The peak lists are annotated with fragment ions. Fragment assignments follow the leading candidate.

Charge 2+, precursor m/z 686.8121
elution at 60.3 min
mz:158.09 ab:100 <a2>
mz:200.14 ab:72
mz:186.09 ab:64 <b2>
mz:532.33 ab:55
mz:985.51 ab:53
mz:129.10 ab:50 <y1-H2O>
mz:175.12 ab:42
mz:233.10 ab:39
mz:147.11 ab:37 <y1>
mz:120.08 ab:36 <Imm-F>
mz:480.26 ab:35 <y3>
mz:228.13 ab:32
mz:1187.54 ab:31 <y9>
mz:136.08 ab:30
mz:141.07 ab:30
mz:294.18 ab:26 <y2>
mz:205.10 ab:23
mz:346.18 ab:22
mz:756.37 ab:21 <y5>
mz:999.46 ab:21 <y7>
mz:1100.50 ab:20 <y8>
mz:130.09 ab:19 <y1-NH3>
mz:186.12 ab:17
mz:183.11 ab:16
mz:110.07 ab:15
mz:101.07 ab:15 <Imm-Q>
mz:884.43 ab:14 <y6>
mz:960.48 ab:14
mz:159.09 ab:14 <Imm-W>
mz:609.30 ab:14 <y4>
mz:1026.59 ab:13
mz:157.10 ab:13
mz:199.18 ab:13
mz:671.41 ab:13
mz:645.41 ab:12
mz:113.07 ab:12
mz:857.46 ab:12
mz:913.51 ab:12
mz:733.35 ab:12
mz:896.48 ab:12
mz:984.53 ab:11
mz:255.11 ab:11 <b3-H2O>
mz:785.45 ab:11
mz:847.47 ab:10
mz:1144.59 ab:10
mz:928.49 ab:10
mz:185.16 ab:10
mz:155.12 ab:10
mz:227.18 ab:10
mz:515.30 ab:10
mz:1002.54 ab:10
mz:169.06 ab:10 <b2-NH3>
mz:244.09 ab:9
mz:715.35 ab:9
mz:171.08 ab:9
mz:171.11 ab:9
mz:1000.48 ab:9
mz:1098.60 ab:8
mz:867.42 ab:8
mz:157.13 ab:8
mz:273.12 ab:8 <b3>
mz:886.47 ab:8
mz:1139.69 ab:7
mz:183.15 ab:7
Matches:
- NASTDQFEWFK (99%)
Modifications: none; Calculated mass: 1371.6095 Da; Precursor mass error: +0.1 ppm; Intensity explained: 41%; Cleavages seen: 9 of 10; Precursor neutral mass: 1371.610 Da

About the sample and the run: The origin of the sample is Maribacter sp. MAR_2009_72. Experimental condition: strain: MAR_2009_72 (DSM 29384); material: cells; medium: HaHa_100V with 0.3 g/L casamino acids; treatment: galactose; dose: 2 g/L; time: harvest at OD600 0.25. The protease used was trypsin. Precursors were fragmented using HCD; instrument: Q Exactive HF.